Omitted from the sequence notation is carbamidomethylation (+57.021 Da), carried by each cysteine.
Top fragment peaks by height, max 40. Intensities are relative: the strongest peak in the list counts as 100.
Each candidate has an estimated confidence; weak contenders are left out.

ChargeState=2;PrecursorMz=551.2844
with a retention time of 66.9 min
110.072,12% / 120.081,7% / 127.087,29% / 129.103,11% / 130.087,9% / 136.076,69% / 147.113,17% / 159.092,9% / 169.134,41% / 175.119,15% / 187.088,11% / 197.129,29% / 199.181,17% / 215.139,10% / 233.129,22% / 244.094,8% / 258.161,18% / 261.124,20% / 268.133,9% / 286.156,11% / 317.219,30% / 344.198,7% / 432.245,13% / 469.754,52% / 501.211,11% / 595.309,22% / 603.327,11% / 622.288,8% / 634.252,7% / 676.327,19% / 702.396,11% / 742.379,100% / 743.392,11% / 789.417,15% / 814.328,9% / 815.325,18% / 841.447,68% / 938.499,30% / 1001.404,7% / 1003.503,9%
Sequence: YPFVYDLGK, firm, 98%
Modifications: none | Theoretical neutral mass: 1100.5542 Da | Error: -0.0 ppm | Source protein: Chorismate dehydratase (mqnA, A0A1J5NP74) | Organism: Neomoorella thermoacetica | Measured neutral mass: 1100.554 Da
Marked peaks: imm(F) = 120.081, y1-18 = 129.103, y1-17 = 130.087, imm(Y) = 136.076, y1 = 147.113, a2 = 233.129, b2 = 261.124, y3 = 317.219, int. PFV = 344.198, y4 = 432.245, y8(2+) = 469.754, y5 = 595.309, int. PFVYD = 622.288, y7 = 841.447, y8 = 938.499

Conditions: Taxon: Moorella thermoacetica ATCC 39073. Experimental condition: strain: ATCC 39073. Digestion: trypsin. Run on Orbitrap Fusion Lumos, fragmented with HCD.